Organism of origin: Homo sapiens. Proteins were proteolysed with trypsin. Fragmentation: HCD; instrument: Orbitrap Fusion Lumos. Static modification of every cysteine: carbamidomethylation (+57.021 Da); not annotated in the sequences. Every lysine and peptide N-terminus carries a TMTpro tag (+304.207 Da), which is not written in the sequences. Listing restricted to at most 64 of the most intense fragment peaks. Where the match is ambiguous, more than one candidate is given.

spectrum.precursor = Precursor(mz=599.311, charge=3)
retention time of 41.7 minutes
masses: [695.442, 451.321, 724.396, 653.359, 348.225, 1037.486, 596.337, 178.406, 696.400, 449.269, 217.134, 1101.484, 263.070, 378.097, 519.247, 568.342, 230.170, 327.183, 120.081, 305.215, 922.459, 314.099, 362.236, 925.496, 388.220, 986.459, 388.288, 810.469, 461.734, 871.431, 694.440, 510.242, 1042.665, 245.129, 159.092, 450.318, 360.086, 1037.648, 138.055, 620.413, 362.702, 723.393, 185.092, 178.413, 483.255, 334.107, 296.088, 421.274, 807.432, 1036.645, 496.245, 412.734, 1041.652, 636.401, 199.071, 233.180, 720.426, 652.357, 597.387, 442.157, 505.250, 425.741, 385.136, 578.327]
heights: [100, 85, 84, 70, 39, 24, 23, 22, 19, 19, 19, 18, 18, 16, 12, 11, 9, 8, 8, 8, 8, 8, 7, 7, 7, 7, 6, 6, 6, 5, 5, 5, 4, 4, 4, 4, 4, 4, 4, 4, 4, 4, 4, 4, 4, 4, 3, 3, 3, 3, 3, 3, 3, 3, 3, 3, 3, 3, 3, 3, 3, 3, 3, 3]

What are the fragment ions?
451.32 y1 +K | 695.44 y3 +PF | 348.23 y3^2+ | 810.47 y4 +D | 925.50 y5 +D | 362.24 b1 +G | 449.27 b2 +S | 596.34 b3 +F | 653.36 b4 +G | 724.40 b5 +A | 871.43 b6 +M[+15.9949] | 986.46 b7 +D | 1101.48 b8 +D | 578.33 b3-H2O | 807.43 b6-CH4SO | 922.46 b7-CH4SO | 1037.49 b8-CH4SO | 421.27 a2 | 568.34 a3 | 696.40 a5 | 217.13 int PF-CO | 245.13 int PF | 263.07 int M[+15.9949]D | 334.11 int AM[+15.9949]D | 378.10 int M[+15.9949]DD | 120.08 F immonium | 305.22 intact tag

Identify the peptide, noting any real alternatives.
GSFGAM[+15.9949]DDPFK
Confidence in the match: 0.99
Competing matches: -

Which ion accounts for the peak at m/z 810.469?
The peak at m/z 810.469 is assigned to y4, which represents the last 4 residues (DPFK), charge 1+.

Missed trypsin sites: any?
Zero missed sites.

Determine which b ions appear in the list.
b1, b2, b3, b4, b5, b6, b7 and b8.